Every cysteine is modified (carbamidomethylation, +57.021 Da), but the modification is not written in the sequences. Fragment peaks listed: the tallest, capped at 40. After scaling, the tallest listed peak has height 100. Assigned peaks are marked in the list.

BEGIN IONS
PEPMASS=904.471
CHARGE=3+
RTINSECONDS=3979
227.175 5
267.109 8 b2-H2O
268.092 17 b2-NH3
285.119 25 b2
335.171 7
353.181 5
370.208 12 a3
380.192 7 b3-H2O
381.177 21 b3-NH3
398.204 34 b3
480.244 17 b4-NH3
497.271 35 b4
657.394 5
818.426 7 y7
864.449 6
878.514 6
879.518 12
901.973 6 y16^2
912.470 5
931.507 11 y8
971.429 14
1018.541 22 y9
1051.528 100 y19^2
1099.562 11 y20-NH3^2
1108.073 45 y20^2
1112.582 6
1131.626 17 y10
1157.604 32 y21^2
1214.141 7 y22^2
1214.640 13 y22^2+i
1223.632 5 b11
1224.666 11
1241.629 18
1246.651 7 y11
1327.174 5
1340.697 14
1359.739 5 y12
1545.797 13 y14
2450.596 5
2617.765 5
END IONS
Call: (+42.01)-QNIVLPSDEKGELDLSLENLDLSK (confidence 0.99)
Modifications: acetylation on the N-terminus
Elemental formula: C117H195N29O44
Intensity explained: 79%
From protein: OTU domain-containing protein 4 (OTUD4, Q01804)
Position in protein: 878-901
Protein's organism: Homo sapiens
Neutral mass: 2710.391 Da

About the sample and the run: Biological source: Homo sapiens. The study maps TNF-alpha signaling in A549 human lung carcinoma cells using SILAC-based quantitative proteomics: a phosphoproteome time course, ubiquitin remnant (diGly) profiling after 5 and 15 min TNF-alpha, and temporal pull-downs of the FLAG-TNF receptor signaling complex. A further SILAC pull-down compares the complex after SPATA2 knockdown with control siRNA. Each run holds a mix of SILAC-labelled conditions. Recorded for this sample: strain: A549; material: cells; treatment: TNF-alpha; extract: FLAG-TNF receptor complex pull-down, in-gel digestion; method: SILAC labelling; fraction: 2. The peptides result from digestion with trypsin. MS2 fragmentation method: HCD.